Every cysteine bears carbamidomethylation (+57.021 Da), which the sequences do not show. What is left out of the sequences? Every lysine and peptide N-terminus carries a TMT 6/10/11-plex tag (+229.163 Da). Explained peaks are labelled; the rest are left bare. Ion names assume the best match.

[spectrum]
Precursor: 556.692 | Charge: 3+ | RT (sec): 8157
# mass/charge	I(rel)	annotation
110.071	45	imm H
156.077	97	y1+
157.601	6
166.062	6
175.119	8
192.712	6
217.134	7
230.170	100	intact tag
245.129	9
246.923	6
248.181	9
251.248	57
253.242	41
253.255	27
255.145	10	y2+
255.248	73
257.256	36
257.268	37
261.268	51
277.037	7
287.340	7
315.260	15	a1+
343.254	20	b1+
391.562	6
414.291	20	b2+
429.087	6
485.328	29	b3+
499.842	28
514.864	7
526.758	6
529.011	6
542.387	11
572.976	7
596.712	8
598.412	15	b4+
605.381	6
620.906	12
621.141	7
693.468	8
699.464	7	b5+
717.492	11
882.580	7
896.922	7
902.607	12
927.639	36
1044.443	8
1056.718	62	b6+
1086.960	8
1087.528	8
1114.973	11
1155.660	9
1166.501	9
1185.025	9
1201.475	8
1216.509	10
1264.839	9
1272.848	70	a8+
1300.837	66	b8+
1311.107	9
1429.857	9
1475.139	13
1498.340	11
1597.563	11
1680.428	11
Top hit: LAALTKPFLVH
Confidence: 99%
Lower-ranked matches: none close
Calculated mass: 1667.0540 Da; Matched intensity: 43%; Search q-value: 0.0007; Protein: Microsomal triglyceride transfer protein (A0A3Q2CVG4); Residues: 119-129; Species: Cyprinodon variegatus; Precursor neutral mass: 1667.054 Da; Cleavage: one end was not made by the enzyme; Residues the ladder does not order: P7-F8

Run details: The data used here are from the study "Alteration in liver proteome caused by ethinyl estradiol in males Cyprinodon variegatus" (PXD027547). The origin of the sample is Cyprinodon variegatus. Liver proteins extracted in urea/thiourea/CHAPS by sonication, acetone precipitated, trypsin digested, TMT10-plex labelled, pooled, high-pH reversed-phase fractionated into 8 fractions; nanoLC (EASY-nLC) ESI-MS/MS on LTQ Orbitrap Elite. The sample: run type: fraction series; material: liver; sex: male; TMT mix: 5 ethinyl estradiol 100 ng/L pools and 5 solvent control (DMSO) pools; time: 7 days exposure. Cleavage enzyme: trypsin. MS instrument: LTQ Orbitrap Elite.